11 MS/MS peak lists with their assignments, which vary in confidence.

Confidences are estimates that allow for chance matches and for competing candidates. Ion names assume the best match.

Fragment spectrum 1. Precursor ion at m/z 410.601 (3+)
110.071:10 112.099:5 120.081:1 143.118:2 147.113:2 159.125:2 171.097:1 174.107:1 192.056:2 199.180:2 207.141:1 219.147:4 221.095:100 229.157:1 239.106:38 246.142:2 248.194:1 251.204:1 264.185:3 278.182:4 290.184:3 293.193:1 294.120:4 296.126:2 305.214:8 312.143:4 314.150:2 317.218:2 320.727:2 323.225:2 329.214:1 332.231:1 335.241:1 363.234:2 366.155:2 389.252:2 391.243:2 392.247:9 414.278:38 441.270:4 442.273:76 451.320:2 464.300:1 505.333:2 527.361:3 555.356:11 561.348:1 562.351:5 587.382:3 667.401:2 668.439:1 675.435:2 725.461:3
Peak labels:
m/z 278.182: y5++
m/z 305.214: whole tag
m/z 392.247: b1
m/z 442.273: y4
m/z 555.356: y5
m/z 668.439: y6
Rank 1: [TMTpro]-SAPLLLPGR via the M+2 peak
Conf.: 0.60

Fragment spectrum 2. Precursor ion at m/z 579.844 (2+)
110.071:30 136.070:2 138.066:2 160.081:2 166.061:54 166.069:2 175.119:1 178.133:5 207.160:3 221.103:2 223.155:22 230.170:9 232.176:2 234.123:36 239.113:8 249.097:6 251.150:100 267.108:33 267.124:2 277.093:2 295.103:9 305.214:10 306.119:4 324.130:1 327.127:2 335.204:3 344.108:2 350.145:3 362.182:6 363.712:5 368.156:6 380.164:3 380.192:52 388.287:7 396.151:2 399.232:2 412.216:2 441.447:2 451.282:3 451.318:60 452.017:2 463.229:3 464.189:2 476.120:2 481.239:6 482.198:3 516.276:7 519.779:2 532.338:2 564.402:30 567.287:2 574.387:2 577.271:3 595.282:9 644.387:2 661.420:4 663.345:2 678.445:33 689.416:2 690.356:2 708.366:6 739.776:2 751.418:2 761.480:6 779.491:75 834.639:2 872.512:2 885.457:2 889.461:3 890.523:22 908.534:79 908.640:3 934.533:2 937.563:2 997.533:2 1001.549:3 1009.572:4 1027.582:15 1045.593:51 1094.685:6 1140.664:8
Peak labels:
m/z 110.071: immonium H
m/z 223.155: a2
m/z 239.113: internal HE-CO
m/z 249.097: internal HE-H2O
m/z 251.150: b2
m/z 267.108: internal HE
m/z 305.214: whole tag
m/z 350.145: internal HET-H2O
m/z 362.182: b3-H2O
m/z 368.156: internal HET
m/z 380.192: b3
m/z 451.318: y1
m/z 463.229: b4-H2O
m/z 481.239: b4
m/z 482.198: internal HETN
m/z 564.402: y2
m/z 567.287: a5
m/z 577.271: b5-H2O
m/z 595.282: b5
m/z 661.420: y3-NH3
m/z 678.445: y3
m/z 690.356: b6-H2O
m/z 708.366: b6
m/z 761.480: y4-H2O
m/z 779.491: y4
m/z 890.523: y5-H2O
m/z 908.534: y5
m/z 1027.582: y6-H2O
m/z 1045.593: y6
Rank 1: IHETNLK[TMTpro]
Conf.: 0.99

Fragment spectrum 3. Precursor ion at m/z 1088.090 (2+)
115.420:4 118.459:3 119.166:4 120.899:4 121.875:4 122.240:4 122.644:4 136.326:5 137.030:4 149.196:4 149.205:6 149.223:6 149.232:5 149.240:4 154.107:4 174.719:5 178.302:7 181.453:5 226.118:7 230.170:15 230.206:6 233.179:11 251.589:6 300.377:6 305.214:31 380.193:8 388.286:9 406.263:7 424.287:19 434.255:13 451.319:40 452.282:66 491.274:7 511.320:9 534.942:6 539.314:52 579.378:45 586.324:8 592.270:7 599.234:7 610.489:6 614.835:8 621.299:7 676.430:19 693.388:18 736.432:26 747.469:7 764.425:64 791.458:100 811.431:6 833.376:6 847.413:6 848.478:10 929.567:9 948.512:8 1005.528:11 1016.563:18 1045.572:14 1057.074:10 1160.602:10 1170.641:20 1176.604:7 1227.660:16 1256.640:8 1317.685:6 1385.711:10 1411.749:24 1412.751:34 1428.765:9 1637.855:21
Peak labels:
m/z 226.118: internal PQ
m/z 305.214: whole tag
m/z 380.193: internal PGPQ
m/z 424.287: a1
m/z 451.319: y1
m/z 452.282: b1
m/z 511.320: a2
m/z 539.314: b2
m/z 579.378: y2
m/z 592.270: internal PGPQPN[Deamidated]
m/z 693.388: b4
m/z 736.432: a5
m/z 764.425: b5
m/z 791.458: y4
m/z 948.512: b7
m/z 1005.528: b8
m/z 1016.563: y6
m/z 1170.641: y8
m/z 1227.660: y9
m/z 1411.749: y11
m/z 1412.751: y11 isotope
Rank 1: [TMTpro]-FSPGAPSGPGPQPN[Deamidated]QK[TMTpro]
Conf.: 0.98

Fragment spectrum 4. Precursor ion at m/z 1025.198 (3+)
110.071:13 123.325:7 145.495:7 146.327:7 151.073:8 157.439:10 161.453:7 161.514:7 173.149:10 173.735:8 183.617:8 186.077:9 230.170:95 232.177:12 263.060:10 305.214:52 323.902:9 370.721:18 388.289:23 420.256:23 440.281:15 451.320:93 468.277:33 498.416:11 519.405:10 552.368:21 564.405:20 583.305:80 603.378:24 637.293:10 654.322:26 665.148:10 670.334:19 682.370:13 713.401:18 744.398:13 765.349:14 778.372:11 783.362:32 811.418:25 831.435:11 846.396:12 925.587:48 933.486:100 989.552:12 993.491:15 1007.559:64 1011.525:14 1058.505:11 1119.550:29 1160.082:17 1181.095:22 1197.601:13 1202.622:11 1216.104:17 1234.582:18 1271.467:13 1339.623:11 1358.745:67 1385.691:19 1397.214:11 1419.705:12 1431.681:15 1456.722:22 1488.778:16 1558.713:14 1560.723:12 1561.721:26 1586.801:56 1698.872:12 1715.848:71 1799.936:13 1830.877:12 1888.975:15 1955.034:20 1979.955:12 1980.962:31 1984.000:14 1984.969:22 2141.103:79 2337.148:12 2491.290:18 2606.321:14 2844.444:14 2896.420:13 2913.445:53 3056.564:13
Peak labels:
m/z 305.214: whole tag
m/z 440.281: a1
m/z 451.320: y1
m/z 468.277: b1
m/z 564.405: y2
m/z 583.305: b2
m/z 654.322: internal PVRDAN[+0.9840]
m/z 682.370: b3
m/z 713.401: y3
m/z 744.398: b7++
m/z 811.418: b4
m/z 933.486: y5
m/z 1119.550: y7
m/z 1181.095: b15++
m/z 1234.582: y8
m/z 1358.745: b6
m/z 1586.801: y11
m/z 1715.848: y12
m/z 1830.877: y13
m/z 1955.034: b11
m/z 2141.103: b13
m/z 2491.290: y16
m/z 2606.321: y17
Rank 1: [+304.2071]-YDVEK[+304.2071]DEPVRDAN[+0.9840]GYC[+45.9877]IK[+304.2071]
Conf.: 0.90

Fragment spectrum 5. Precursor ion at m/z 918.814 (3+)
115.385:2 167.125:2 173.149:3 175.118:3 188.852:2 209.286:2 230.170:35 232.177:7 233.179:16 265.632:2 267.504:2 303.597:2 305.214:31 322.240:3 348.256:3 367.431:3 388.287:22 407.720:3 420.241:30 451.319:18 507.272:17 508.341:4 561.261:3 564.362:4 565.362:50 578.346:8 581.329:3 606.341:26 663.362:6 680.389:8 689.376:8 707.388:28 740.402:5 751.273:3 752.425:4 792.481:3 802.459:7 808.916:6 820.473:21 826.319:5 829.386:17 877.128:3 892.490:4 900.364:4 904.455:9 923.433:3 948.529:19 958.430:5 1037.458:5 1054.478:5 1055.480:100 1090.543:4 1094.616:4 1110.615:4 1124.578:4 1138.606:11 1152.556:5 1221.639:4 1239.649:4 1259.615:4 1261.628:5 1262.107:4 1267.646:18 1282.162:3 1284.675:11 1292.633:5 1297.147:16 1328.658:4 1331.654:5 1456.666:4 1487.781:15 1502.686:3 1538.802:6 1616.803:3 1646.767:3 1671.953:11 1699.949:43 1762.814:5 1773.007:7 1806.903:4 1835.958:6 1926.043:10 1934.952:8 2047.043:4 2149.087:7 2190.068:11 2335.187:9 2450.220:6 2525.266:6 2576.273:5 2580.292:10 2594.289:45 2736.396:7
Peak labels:
m/z 305.214: whole tag
m/z 420.241: b1
m/z 451.319: y1
m/z 507.272: b2
m/z 508.341: y2
m/z 565.362: y3
m/z 578.346: a3
m/z 606.341: b3
m/z 663.362: y4-NH3
m/z 680.389: y4
m/z 689.376: b4-H2O
m/z 707.388: b4
m/z 752.425: internal W[+3.9949]EK[+304.2071]
m/z 792.481: a5
m/z 802.459: b5-H2O
m/z 808.916: y9++
m/z 820.473: b5
m/z 829.386: y5
m/z 948.529: b6
m/z 958.430: y6
m/z 1055.480: y7
m/z 1110.615: a7
m/z 1124.578: y14++
m/z 1138.606: b7
m/z 1152.556: b15++
m/z 1239.649: a8
m/z 1267.646: b8
m/z 1487.781: y8
m/z 1671.953: a9
m/z 1699.949: b9
m/z 1806.903: y10
m/z 1926.043: b11
m/z 1934.952: y11
m/z 2149.087: y13
m/z 2190.068: b13
m/z 2335.187: y15
Rank 1: [+304.2071]-DSVTLQW[+3.9949]EK[+304.2071]PEC[+45.9877]DGGK[+304.2071]
Conf.: 0.40

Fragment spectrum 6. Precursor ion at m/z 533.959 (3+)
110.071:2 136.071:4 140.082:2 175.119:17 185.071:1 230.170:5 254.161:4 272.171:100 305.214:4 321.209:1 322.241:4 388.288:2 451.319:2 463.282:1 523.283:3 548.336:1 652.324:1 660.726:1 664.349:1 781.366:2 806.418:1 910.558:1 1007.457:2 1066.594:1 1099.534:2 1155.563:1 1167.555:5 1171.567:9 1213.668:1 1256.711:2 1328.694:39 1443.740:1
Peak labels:
m/z 175.119: y1
m/z 254.161: y2-H2O
m/z 272.171: y2
m/z 305.214: whole tag
m/z 523.283: b1
m/z 548.336: internal K[TMTpro]D
m/z 652.324: b2
m/z 781.366: b3
m/z 806.418: internal EEK[TMTpro]D
m/z 1213.668: b4
m/z 1328.694: b5
Rank 1: [TMTpro]-W[Dioxidation]EEK[TMTpro]DPR
Conf.: 0.90

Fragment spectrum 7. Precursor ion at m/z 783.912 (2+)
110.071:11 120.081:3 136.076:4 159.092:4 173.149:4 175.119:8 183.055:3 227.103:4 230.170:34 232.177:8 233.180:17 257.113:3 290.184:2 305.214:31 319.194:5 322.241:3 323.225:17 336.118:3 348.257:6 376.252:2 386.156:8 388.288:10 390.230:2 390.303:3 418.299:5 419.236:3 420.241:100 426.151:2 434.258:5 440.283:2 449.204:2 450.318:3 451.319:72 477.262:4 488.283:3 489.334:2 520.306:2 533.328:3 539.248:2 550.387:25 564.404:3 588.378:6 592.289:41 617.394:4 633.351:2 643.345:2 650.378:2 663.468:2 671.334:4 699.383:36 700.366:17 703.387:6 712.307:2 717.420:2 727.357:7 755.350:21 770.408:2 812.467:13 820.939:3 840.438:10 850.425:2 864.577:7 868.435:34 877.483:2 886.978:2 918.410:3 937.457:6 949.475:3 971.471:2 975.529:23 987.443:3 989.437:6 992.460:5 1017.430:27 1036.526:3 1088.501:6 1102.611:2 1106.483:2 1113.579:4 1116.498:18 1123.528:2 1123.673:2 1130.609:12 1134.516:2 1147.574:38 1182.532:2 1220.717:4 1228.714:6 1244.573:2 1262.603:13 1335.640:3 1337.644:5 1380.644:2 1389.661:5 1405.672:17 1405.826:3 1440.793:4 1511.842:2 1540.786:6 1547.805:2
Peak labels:
m/z 136.076: immonium Y
m/z 305.214: whole tag
m/z 336.118: internal GDY
m/z 420.241: b1
m/z 426.151: internal YLC[+45.9877]
m/z 449.204: internal GDYL
m/z 451.319: y1
m/z 477.262: b2
m/z 550.387: y2
m/z 592.289: b3
m/z 699.383: y3
m/z 727.357: a4
m/z 755.350: b4
m/z 812.467: y4
m/z 840.438: a5
m/z 850.425: b5-H2O
m/z 868.435: b5
m/z 975.529: y5
m/z 989.437: a6
m/z 1017.430: b6
m/z 1088.501: a7
m/z 1116.498: b7
m/z 1147.574: y7
Rank 1: [+304.2071]-N[+0.9840]GDYLC[+45.9877]VK[+304.2071]
Conf.: 0.90

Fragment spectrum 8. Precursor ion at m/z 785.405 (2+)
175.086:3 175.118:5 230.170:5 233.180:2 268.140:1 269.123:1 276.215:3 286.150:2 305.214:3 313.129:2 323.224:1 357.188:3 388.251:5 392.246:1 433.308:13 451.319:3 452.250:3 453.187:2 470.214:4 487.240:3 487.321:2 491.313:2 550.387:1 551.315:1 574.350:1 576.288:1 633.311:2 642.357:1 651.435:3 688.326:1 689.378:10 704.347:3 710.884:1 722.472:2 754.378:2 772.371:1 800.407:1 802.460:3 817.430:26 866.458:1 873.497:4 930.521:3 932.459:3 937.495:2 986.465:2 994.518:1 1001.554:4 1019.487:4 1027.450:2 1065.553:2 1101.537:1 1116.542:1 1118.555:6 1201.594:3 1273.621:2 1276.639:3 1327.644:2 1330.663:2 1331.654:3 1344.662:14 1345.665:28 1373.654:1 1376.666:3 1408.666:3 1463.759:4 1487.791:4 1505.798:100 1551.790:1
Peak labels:
m/z 175.118: y1
m/z 286.150: y2-NH3
m/z 305.214: whole tag
m/z 452.250: b1
m/z 487.240: y3-H2O
m/z 487.321: b2-CH4SO
m/z 551.315: b2
m/z 574.350: b3-CH4SO
m/z 576.288: y4
m/z 633.311: y5
m/z 689.378: b4-CH4SO
m/z 704.347: y6
m/z 800.407: y7-NH3
m/z 802.460: b5-CH4SO
m/z 817.430: y7
m/z 866.458: b5
m/z 873.497: b6-CH4SO
m/z 930.521: b7-CH4SO
m/z 932.459: y8
m/z 937.495: b6
m/z 994.518: b7
m/z 1001.554: b8-CH4SO
m/z 1019.487: y9
m/z 1065.553: b8
m/z 1101.537: y10-NH3
m/z 1118.555: y10
Rank 1: [TMTpro]-M[Oxidation]VSDIAGAW[Oxidation]QR
Conf.: 0.75

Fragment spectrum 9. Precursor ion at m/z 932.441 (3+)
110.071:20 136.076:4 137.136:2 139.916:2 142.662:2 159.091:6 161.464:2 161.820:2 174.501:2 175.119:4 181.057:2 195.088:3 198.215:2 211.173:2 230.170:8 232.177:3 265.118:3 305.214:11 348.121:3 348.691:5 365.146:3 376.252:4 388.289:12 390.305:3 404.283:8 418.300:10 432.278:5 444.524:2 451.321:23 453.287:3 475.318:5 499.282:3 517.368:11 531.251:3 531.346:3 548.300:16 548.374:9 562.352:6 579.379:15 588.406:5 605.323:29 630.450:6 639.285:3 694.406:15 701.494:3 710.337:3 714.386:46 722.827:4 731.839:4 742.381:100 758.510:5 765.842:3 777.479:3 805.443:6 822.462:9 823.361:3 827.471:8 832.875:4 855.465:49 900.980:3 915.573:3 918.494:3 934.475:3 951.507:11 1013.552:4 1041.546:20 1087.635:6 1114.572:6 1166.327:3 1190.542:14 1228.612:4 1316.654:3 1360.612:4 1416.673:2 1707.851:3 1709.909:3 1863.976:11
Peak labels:
m/z 110.071: immonium H
m/z 136.076: immonium Y
m/z 159.091: immonium W
m/z 195.088: internal GH
m/z 305.214: whole tag
m/z 365.146: internal SNY
m/z 451.321: y1
m/z 548.300: b2
m/z 562.352: y2-NH3
m/z 579.379: y2
m/z 605.323: b3
m/z 639.285: b8++
m/z 694.406: y3
m/z 714.386: a4
m/z 742.381: b4
m/z 805.443: y4-NH3
m/z 822.462: y4
m/z 827.471: a5
m/z 855.465: b5
m/z 934.475: y5-NH3
m/z 951.507: y5
m/z 1013.552: a6
m/z 1041.546: b6
m/z 1114.572: y6
m/z 1190.542: b7
m/z 1228.612: y7
m/z 1360.612: b9-H2O
Rank 1: [+304.2071]-QDGHLWC[+45.9877]STTSNYEQDQK[+304.2071] via the M+1 peak
Conf.: 0.90

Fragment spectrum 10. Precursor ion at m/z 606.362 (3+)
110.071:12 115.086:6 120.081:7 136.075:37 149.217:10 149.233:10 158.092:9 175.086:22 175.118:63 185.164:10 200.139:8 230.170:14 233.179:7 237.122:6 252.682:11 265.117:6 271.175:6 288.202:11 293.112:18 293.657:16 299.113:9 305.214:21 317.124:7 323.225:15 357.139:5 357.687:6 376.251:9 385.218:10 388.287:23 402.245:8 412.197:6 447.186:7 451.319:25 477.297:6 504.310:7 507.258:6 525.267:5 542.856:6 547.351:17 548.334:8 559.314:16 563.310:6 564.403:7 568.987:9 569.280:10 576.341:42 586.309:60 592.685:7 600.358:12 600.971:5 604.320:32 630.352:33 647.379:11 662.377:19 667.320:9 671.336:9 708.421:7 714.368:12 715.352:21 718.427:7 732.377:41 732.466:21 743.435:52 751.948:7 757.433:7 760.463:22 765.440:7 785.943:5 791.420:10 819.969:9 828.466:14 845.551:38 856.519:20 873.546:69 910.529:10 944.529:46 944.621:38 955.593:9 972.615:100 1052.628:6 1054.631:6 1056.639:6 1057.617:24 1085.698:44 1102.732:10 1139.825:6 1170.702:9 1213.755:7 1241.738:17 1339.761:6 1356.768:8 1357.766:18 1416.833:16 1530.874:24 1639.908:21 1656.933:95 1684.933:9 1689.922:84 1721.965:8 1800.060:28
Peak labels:
m/z 158.092: y1-NH3
m/z 175.118: y1
m/z 271.175: y2-NH3
m/z 288.202: y2
m/z 305.214: whole tag
m/z 317.124: internal W[Oxidation]N
m/z 385.218: y3-NH3
m/z 402.245: y3
m/z 559.314: b2-NH3
m/z 576.341: b2
m/z 586.309: y4-H2O
m/z 600.358: prec-H2O+++
m/z 604.320: y4
m/z 630.352: b3-NH3
m/z 647.379: b3
m/z 708.421: b9++
m/z 715.352: y5-NH3
m/z 732.377: y5
m/z 732.466: a4
m/z 743.435: b4-NH3
m/z 760.463: b4
m/z 765.440: b10++
m/z 845.551: a5
m/z 856.519: b5-NH3
m/z 873.546: b5
m/z 944.529: y7
m/z 944.621: a6
m/z 955.593: b6-NH3
m/z 972.615: b6
m/z 1057.617: y8
m/z 1085.698: b7
m/z 1170.702: y9
m/z 1213.755: b8
m/z 1241.738: y10
m/z 1356.768: y11
Rank 1: [TMTpro]-RDALLVIQW[Oxidation]NIR
Conf.: 0.90

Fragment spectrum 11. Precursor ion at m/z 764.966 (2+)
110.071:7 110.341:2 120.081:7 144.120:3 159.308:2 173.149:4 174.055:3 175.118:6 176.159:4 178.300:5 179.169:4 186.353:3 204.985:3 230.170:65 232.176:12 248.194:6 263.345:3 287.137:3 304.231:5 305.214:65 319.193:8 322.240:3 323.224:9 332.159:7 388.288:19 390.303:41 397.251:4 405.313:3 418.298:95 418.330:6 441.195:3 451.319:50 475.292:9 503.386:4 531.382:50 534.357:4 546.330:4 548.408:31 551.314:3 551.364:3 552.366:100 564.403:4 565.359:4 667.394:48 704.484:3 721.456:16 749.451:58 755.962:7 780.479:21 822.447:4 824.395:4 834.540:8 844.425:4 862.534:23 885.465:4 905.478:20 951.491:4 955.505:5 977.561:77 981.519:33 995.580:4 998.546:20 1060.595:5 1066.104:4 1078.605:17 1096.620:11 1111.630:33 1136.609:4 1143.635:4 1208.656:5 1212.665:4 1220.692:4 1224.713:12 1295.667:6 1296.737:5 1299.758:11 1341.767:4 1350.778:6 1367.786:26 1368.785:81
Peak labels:
m/z 305.214: whole tag
m/z 332.159: internal LW[Dioxidation]
m/z 390.303: a1
m/z 418.298: b1
m/z 451.319: y1
m/z 503.386: a2
m/z 531.382: b2
m/z 534.357: y2-H2O
m/z 552.366: y2
m/z 667.394: y3
m/z 721.456: a3
m/z 749.451: b3
m/z 755.962: prec-H2O++
m/z 780.479: y4
m/z 834.540: a4
m/z 862.534: b4
m/z 977.561: b5
m/z 981.519: y5-NH3
m/z 998.546: y5
m/z 1060.595: b6-H2O
m/z 1078.605: b6
m/z 1111.630: y6
Rank 1: [TMTpro]-LLW[Dioxidation]IDTK[TMTpro]
Conf.: 0.90

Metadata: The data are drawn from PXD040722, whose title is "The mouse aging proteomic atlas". Species of origin: Mus musculus. Proteomic atlas of aging across eight mouse tissues (aorta, brain, heart, kidney, liver, lung, gastrocnemius muscle, abdominal skin) from male mice aged 6, 15, 24 and 30 months, with 4 biological replicates per age. Whole-tissue lysates and, for five tissues, a low-soluble protein-enriched fraction were analysed with TMT16plex labelling, so each multiplexed run combines all ages. For digestion, trypsin was used. Tandem mass spectra were obtained on Orbitrap Fusion Lumos.